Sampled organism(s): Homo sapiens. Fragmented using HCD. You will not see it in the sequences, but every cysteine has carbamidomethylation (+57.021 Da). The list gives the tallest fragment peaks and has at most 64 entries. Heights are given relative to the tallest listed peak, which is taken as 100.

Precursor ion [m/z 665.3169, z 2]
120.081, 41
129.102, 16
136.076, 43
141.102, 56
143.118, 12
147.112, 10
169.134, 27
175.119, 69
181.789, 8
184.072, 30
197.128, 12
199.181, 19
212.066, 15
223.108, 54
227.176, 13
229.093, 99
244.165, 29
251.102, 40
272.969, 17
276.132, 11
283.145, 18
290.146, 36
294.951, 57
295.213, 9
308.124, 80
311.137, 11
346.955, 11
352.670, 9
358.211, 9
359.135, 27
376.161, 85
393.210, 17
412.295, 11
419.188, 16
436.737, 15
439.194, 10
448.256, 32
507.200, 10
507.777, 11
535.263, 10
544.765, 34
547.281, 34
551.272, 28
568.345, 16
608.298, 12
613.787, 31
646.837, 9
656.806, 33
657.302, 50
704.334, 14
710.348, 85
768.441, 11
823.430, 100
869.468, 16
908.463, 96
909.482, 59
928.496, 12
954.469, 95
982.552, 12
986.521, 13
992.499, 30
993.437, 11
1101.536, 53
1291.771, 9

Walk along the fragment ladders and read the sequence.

Precursor m/z 665.3169 at 2+ works out to 1328.619 Da neutral mass.

y ions in order from the C-terminus, measured from water plus a proton (19.018):
y1 175.119: +156.101 = R
y2 290.146: +115.027 = D
y3 419.188: +129.042 = E
y4 547.281: +128.093 = K
y5 710.348: +163.067 = Y
y6 823.430: +113.082 = L/I
y7 954.469: +131.039 = M
y8 1101.536: +147.067 = F
Beyond the last y ion, up to the whole peptide (MH+): 228.09 = possibly M + P, or N + N (order not shown)

Series: b; read from: N-terminus; start: a proton (1.007):
b2 229.093: +228.086 = possibly M + P, or N + N (order not shown)
b3 376.161: +147.068 = F
b4 507.200: +131.039 = M

Combined: [gap 228.086]FMLYKEDR. These steps give only the mass of each gap. Any L could be I.

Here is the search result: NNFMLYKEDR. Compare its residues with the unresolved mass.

- NN: calculated 228.086, observed 228.086
The peptide's calculated mass is 1328.618 Da.

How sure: very high
What each peak is: 175.119 -> y1 | 290.146 -> y2 | 419.188 -> y3 | 547.281 -> y4 | 710.348 -> y5 | 823.430 -> y6 | 954.469 -> y7 | 1101.536 -> y8 | 551.272 -> y8(2+) | 608.298 -> y9(2+) | 229.093 -> b2 | 376.161 -> b3 | 507.200 -> b4 | 212.066 -> b2-NH3 | 359.135 -> b3-NH3 | 656.806 -> prec-NH3(2+) | 120.081 -> imm(F) | 136.076 -> imm(Y) | 657.302 -> prec-NH3(2+) isotope